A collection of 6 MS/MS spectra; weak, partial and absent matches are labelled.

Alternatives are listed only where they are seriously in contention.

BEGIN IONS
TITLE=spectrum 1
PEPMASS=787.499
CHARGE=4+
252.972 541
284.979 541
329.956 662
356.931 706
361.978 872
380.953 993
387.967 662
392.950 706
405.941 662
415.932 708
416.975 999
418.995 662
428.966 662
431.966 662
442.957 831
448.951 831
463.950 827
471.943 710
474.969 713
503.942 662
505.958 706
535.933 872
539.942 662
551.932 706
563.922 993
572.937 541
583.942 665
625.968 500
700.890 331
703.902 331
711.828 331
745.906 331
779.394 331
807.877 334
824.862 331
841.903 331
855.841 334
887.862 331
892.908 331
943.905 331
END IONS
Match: no reliable match

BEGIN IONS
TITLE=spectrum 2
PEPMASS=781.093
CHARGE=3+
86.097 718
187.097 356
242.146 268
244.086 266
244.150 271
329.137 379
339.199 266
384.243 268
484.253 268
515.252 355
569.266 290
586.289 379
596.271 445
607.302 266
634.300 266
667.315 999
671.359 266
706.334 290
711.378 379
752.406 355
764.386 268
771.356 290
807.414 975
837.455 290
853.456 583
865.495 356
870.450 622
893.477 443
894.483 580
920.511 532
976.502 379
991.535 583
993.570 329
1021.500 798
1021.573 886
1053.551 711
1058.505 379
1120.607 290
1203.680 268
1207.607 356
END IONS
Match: no peptide assigned

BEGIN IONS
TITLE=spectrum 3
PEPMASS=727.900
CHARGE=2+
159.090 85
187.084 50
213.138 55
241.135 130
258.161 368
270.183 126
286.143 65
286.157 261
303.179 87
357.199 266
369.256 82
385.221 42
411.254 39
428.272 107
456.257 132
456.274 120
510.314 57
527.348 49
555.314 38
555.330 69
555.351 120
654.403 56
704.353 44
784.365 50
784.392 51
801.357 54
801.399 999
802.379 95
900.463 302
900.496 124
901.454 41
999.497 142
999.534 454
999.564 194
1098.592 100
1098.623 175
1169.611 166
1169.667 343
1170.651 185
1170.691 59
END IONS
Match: unidentified

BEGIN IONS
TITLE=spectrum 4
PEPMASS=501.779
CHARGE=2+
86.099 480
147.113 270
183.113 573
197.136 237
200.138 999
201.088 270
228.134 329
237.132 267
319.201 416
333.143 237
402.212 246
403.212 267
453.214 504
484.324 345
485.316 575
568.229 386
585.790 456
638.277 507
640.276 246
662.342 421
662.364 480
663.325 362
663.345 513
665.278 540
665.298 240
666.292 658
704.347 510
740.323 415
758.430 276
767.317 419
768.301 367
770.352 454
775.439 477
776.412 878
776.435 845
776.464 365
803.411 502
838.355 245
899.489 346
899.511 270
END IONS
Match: NLINQTTAK
Estimated confidence: 60%
Marked peaks:
mz,ion
86.099,Imm-L/I
147.113,y1+
200.138,a2+
228.134,b2+
319.201,y3+
403.212,y4-NH3+
662.342,y6+
775.439,y7+

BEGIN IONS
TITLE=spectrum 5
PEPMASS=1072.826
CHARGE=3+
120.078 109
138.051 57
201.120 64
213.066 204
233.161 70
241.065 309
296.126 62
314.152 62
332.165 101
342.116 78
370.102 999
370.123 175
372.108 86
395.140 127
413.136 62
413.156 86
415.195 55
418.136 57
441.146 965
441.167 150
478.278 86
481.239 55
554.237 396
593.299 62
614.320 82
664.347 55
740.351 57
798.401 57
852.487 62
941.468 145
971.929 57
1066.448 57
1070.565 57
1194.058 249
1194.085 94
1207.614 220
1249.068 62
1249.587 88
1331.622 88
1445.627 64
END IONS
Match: unknown

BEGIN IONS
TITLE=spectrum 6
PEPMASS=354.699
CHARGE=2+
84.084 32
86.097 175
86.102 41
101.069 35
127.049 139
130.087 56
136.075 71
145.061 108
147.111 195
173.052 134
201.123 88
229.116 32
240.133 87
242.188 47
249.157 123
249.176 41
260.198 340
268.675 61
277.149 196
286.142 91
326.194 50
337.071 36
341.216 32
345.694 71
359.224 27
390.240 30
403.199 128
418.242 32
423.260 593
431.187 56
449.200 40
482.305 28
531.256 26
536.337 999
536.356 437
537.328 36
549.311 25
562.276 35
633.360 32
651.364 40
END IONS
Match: unassigned

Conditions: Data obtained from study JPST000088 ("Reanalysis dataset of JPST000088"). The specimen is from Homo sapiens. Human dermal fibroblast proteome digested, analysed without prefractionation on a two-meter-long monolithic silica C18 capillary column coupled to a TripleTOF 5600; searched with ProteinPilot, X!Tandem and Comet at 1% FDR. Proteolysis was carried out with trypsin. Recorded on TripleTOF 5600.